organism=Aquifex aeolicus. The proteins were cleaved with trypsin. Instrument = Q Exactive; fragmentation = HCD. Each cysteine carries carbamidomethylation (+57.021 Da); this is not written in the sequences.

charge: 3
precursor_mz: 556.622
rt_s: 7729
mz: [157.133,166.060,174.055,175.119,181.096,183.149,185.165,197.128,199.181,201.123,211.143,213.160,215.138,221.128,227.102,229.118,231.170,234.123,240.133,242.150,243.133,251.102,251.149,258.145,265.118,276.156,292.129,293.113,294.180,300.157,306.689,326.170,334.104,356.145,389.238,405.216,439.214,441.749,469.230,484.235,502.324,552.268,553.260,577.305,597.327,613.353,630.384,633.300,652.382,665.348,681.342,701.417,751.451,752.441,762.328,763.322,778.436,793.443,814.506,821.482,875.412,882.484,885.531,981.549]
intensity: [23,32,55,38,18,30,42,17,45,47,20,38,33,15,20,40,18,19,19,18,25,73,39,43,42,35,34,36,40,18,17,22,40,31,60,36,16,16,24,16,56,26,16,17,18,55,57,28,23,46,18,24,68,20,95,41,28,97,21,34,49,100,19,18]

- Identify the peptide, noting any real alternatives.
  - DYKPEELYQILEK - 0.99

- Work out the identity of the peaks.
  251.102 (a2); 258.145 (y2-H2O); 276.156 (y2); 306.689 (y5-H2O 2+); 356.145 (int PEE); 389.238 (y3); 405.216 (int LYQ); 469.230 (int PEEL); 502.324 (y4); 613.353 (y5-NH3); 630.384 (y5); 762.328 (b6); 793.443 (y6); 875.412 (b7)

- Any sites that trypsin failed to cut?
  Count: 0.